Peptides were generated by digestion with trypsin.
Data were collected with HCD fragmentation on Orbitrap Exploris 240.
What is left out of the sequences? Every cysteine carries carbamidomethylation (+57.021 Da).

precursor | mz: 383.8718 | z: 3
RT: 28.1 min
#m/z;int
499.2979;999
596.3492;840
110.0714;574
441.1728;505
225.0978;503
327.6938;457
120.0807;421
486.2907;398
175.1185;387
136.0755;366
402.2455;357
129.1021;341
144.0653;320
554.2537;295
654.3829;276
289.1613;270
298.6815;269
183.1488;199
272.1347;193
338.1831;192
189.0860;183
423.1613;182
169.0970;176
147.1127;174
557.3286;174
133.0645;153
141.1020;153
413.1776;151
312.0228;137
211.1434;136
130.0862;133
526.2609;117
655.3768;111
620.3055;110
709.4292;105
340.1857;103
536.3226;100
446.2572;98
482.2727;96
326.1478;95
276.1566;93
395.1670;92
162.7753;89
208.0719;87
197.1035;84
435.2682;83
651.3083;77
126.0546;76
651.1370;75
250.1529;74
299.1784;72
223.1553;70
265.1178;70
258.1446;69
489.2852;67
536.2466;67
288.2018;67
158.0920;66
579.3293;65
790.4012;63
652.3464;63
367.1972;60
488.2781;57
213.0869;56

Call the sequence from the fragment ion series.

With a charge of 3+, the precursor at m/z 383.8718 amounts to 1148.594 Da as a neutral molecule.

y ions read from the C-terminal end; the starting point is water plus a proton (19.018):
y1 175.1185: +156.1007 = R
y2 289.1613: +114.0428 = N
y3 402.2455: +113.0842 = L/I
y4 499.2979: +97.0524 = P
y5 596.3492: +97.0513 = P
y6 709.4292: +113.0800 = L/I
How far from the last y ion to MH+? 440.17 = a gap, left open

Starting from a proton (1.007), the b series reads from the N-terminus:
b 441.1728: +440.1655 = a gap, left open
b 554.2537: +113.0809 = L/I
b 651.3083: +97.0546 = P

The steps fix [440.1655]LPPLNR, where a mass stands for residues that they leave open. Leu and Ile weigh the same, so both are written L.

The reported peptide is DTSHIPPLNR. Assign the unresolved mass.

440.1655 Da is DTSH, whose residues add up to 440.166.
Total: 1148.594 Da calculated, 1148.594 Da from the precursor.

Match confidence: confident
Ions assigned: 499.30 -> y4 | 596.35 -> y5 | 110.07 -> imm(H) | 441.17 -> b4 | 225.10 -> internal-SH | 175.12 -> y1 | 402.25 -> y3 | 554.25 -> b5 | 289.16 -> y2 | 298.68 -> y5(2+) | 183.15 -> internal-IP-CO | 272.13 -> y2-NH3 | 338.18 -> internal-SHI | 189.09 -> a2 | 423.16 -> b4-H2O | 413.18 -> a4 | 211.14 -> internal-IP | 526.26 -> a5 | 709.43 -> y6 | 482.27 -> y4-NH3 | 326.15 -> internal-TSH | 197.10 -> internal-SH-CO | 651.31 -> b6 | 250.15 -> y4(2+) | 536.25 -> b5-H2O | 158.09 -> y1-NH3 | 579.33 -> y5-NH3